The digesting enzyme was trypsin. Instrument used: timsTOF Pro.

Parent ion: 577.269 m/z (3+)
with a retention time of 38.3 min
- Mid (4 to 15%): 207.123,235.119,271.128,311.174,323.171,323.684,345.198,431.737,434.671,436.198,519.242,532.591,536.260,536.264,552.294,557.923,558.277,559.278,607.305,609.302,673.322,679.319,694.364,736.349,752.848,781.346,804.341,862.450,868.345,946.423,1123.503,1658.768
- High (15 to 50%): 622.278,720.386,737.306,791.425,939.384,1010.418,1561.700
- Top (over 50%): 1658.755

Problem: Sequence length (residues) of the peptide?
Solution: 15 residues in total.

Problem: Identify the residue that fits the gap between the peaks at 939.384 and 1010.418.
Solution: With a residue mass of 71.037, alanine (A) matches the gap of 71.034.

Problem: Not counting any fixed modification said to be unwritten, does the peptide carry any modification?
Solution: Yes, report oxidation on M13.

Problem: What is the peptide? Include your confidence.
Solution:
#1 APGFPHLAAMDWM(ox)NR 99%

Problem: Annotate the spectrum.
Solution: 207.123 internal PH-CO; 235.119 internal PH; 431.737 b9++; 434.671 y6++; 436.198 y3; 536.264 internal PGFPH; 558.277 y4-CH4SO; 607.305 b6; 622.278 y4; 679.319 y11++; 720.386 b7; 737.306 y5; 752.848 y12++; 781.346 y13++; 791.425 b8; 862.450 b9; 868.345 y6; 939.384 y7; 946.423 y8-CH4SO; 1010.418 y8; 1123.503 y9; 1561.700 y13; 1658.755 y14

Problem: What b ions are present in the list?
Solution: b6, b7, b8 and b9.

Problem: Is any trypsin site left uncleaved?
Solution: No missed sites.

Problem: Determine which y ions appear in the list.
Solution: y3, y4, y5, y6, y7, y8, y9, y11, y12, y13 and y14.

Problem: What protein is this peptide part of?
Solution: NADH-quinone oxidoreductase subunit D (nuoD, Q9A6X4), residues 361 to 375.